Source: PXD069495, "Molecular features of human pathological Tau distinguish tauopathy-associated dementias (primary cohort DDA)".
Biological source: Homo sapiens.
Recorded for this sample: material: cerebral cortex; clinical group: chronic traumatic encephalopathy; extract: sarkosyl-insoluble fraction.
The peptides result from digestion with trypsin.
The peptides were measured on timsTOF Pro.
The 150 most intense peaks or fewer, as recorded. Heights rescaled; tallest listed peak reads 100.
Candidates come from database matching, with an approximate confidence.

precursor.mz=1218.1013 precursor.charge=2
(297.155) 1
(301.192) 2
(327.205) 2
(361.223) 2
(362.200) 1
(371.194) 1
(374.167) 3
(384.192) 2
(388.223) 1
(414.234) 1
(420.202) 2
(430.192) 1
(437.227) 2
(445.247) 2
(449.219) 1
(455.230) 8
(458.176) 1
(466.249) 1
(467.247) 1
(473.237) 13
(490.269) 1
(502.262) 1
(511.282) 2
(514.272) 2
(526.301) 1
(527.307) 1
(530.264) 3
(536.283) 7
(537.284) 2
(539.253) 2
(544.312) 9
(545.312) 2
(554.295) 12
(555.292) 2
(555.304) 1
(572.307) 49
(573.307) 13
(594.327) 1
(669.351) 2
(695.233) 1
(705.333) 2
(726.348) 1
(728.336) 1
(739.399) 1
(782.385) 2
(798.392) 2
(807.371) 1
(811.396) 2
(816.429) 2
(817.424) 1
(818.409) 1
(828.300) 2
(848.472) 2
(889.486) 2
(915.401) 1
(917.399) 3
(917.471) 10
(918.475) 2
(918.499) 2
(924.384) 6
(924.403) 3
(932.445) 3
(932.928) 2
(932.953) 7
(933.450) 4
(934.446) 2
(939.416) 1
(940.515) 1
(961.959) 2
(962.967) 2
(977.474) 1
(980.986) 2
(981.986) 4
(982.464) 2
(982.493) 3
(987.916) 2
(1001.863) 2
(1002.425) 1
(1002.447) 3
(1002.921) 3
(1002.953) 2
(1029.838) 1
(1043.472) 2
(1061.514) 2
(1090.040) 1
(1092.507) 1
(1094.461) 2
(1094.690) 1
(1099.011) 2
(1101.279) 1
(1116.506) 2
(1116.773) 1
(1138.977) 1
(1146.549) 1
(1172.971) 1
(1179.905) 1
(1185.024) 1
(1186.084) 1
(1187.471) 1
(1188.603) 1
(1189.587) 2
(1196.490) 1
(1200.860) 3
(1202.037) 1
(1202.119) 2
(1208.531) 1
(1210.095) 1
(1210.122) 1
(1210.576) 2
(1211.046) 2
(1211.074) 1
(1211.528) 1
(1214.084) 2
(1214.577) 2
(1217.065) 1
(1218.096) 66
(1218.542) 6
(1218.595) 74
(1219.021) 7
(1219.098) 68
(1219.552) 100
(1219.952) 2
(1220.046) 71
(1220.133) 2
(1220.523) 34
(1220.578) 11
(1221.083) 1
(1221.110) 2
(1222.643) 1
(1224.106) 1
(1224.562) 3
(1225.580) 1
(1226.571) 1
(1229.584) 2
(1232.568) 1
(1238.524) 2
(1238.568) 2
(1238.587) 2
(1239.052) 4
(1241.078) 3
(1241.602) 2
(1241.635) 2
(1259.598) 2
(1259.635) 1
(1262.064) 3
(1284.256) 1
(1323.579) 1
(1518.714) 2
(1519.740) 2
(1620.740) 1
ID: GVSASAVPFTPSSPLLSC[Propionamide]SQEGSR 0.90
Elemental formula: C103H167N29O37S; Precursor mass error: +3.4 ppm; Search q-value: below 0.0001
Interpreted peaks:
- b4-H2O, 297.155
- b5-H2O, 384.192
- internal-VPFT, 445.247
- b6-H2O, 455.230
- b6, 473.237
- internal-PFTPS, 530.264
- a7, 544.312
- a7 isotope, 545.312
- b7-H2O, 554.295
- b7, 572.307
- b7 isotope, 573.307
- b8, 669.351
- b9, 816.429
- b10, 917.471
- b10 isotope, 918.475
- y8, 924.384
- y17++, 932.445
- y17++ isotope, 932.953
- y17++ 2nd isotope, 933.450
- y18++, 981.986
- y18++ isotope, 982.493
- b13, 1188.603
- y23++, 1189.587
- prec++, 1218.096
- prec++ isotope, 1218.595
- prec++ 2nd isotope, 1219.098
- y11-H2O, 1229.584
- y14, 1518.714